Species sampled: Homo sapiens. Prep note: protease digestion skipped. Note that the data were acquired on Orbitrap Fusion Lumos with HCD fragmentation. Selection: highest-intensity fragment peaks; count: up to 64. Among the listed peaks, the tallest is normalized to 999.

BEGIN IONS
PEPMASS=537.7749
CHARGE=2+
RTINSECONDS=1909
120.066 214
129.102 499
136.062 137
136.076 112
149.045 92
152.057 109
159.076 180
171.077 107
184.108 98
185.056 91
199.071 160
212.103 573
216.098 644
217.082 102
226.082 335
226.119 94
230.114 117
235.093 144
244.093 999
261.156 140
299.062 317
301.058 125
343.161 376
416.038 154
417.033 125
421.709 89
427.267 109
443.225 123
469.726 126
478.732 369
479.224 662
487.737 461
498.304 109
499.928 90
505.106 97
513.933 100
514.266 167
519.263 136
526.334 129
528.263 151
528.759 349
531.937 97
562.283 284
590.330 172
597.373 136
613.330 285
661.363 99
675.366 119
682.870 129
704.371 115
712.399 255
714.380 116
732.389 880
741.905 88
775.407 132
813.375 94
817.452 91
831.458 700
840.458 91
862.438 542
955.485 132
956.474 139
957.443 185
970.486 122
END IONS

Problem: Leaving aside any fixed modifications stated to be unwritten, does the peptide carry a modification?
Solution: None.

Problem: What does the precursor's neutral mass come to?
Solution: 1073.535 Da, which is the difference m/z − 1.00728 multiplied by 2.

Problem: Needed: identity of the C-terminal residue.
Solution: Threonine, written T.

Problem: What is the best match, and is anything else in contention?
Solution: NEVGLKQADT - very strong

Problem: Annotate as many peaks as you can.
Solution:
120.066	y1+
235.093	y2+
562.283	y5+
675.366	y6+
732.389	y7+
831.458	y8+
244.093	b2+
343.161	b3+
840.458	b8+
955.485	b9+
217.082	y2-H2O+
714.380	y7-H2O+
226.082	b2-H2O+
216.098	a2+
427.267	int. GLKQ
443.225	int. KQAD